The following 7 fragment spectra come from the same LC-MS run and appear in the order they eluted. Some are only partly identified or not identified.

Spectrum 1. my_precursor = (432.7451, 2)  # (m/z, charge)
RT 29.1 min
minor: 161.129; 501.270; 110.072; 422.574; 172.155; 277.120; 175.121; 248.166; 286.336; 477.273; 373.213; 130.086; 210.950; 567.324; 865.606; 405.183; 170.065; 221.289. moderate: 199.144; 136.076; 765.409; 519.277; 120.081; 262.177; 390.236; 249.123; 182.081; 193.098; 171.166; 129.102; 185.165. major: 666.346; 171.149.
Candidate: no peptide assigned

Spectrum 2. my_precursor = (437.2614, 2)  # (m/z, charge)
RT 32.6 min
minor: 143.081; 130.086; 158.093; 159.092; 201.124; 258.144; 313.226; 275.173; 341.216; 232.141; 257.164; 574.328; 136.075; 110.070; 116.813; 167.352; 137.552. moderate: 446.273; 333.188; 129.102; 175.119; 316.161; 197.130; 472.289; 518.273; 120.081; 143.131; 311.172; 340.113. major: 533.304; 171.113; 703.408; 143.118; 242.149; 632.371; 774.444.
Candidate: VAAVSITGR
Reliability: confident
Share of listed intensity explained: 85%
Bonds covered: 8 of 8
Termini: one end was not made by the enzyme
Marked peaks:
ion	m/z
y5	533.30
b2	171.11
y7	703.41
a2	143.12
b3	242.15
y6	632.37
y8	774.44
y4	446.27
y3	333.19
y1	175.12
y3-NH3	316.16
internal AA	143.08
y1-NH3	158.09
internal SI	201.12
internal AVS	258.14
b4	341.22
y2	232.14

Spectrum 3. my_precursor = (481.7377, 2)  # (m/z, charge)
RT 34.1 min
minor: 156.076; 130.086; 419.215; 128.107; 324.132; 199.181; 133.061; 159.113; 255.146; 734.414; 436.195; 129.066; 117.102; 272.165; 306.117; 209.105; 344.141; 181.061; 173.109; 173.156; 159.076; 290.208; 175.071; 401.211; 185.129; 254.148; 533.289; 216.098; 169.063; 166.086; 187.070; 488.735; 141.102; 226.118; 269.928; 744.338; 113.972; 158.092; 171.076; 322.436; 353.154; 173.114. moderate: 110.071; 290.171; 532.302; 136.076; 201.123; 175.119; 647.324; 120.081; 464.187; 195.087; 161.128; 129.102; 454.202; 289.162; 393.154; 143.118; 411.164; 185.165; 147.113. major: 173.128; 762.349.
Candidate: SIDDLEE(+14.02)K
Reliability: probable
Share of listed intensity explained: 49%
Bonds covered: 6 of 7
Marked peaks:
ion	m/z
a2	173.13
y6	762.35
y2	290.17
y4	532.30
b2	201.12
y5	647.32
y1-H2O	129.10
y1	147.11
y1-NH3	130.09
y3	419.22
y2-H2O	272.17
y6-H2O	744.34

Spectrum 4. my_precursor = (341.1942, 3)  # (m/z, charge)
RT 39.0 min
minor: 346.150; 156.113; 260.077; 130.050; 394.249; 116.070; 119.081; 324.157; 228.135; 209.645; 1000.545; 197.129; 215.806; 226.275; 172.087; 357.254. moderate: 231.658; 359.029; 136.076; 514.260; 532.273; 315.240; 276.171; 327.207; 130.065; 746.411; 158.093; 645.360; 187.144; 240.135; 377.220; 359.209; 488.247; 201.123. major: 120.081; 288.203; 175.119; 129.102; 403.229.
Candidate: FKTIEDLR
Reliability: confident
Share of listed intensity explained: 60%
Bonds covered: 6 of 7
Termini: one end was not made by the enzyme
Marked peaks:
ion	m/z
imm(F)	120.08
y2	288.20
y1	175.12
y3	403.23
y4-H2O	514.26
y4	532.27
b2	276.17
y6	746.41
y1-NH3	158.09
y5	645.36
b3	377.22
b3-H2O	359.21

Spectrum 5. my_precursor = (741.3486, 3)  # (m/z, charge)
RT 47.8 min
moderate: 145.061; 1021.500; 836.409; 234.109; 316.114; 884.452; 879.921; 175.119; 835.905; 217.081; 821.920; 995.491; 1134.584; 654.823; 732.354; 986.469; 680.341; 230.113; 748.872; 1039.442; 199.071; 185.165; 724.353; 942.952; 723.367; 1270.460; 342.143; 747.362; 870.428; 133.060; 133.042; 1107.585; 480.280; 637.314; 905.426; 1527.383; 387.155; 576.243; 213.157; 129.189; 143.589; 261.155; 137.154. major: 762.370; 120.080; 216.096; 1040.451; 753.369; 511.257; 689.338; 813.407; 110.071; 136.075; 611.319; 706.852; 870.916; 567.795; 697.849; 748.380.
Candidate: RLLEGEDAHLSSSQFSSGSQS
Reliability: probable
Share of listed intensity explained: 52%
Bonds covered: 9 of 20
Termini: one end was not made by the enzyme
Marked peaks:
ion	m/z
b14²⁺	762.37
imm(F)	120.08
y2-H2O	216.10
b14-H2O²⁺	753.37
b9²⁺	511.26
b13-H2O²⁺	689.34
b7	813.41
imm(H)	110.07
b11²⁺	611.32
b16-NH3²⁺	870.92
b10²⁺	567.80
internal SG	145.06
b9	1021.50
b15²⁺ 13C	836.41
y2	234.11
internal EGE	316.11
b8	884.45
b15²⁺	835.91
y2-NH3	217.08
b10	1134.58
b12²⁺	654.82

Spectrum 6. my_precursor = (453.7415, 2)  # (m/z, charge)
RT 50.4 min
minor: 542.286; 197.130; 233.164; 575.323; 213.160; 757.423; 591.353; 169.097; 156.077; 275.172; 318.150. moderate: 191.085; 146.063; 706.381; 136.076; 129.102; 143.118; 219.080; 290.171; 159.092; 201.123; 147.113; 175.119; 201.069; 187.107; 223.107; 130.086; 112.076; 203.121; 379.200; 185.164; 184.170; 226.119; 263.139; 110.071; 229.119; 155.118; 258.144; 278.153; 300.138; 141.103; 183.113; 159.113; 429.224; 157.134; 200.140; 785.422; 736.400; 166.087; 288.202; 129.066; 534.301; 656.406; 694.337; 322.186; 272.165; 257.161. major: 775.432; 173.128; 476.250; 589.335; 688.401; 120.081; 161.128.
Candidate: MSVIWE(+14.02)K
Reliability: probable
Share of listed intensity explained: 48%
Bonds covered: 6 of 6
Marked peaks:
ion	m/z
y6	775.43
y3	476.25
y4	589.34
y5	688.40
a2	191.09
y1-H2O	129.10
b2	219.08
y2	290.17
imm(W)	159.09
y1	147.11
b2-H2O	201.07
internal SV	187.11
y1-NH3	130.09
internal VI-CO	185.16
b3-H2O	300.14
internal SV-CO	159.11
internal VI	213.16
y6-H2O	757.42
internal SV-H2O	169.10
b3	318.15

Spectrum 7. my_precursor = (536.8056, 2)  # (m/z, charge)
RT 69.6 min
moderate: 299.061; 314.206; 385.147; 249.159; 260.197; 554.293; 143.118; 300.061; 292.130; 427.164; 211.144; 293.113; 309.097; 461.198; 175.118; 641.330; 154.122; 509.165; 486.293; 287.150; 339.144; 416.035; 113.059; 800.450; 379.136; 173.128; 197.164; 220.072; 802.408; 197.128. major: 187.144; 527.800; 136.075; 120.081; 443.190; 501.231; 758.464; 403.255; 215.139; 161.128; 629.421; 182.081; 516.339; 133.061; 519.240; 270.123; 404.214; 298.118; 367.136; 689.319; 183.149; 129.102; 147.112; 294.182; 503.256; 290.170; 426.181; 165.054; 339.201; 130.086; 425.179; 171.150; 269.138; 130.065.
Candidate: QWELLLE(+14.02)K
Reliability: probable
Share of listed intensity explained: 23%
Bonds covered: 6 of 7
Marked peaks:
ion	m/z
precursor-H2O²⁺	527.80
y6	758.46
y3	403.26
y5	629.42
y4	516.34
b2-NH3	298.12
y1-H2O	129.10
y1	147.11
y2	290.17
y1-NH3	130.09
b3-NH3	427.16
a2	287.15

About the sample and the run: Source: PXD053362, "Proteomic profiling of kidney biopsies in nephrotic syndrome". Sample species: Homo sapiens. Kidney biopsies from children and adults with idiopathic nephrotic syndrome, classified as minimal change disease or focal segmental glomerulosclerosis across three age groups, were laser-microdissected into glomeruli and tubulointerstitium and analysed by label-free proteomics. The aim was to find proteomic patterns related to histological pattern and age. Sample conditions: material: laser-microdissected kidney biopsy tissue (FFPE); clinical group: idiopathic nephrotic syndrome. Proteins were subjected to digestion with trypsin. Measured on Orbitrap Exploris 480 (HCD).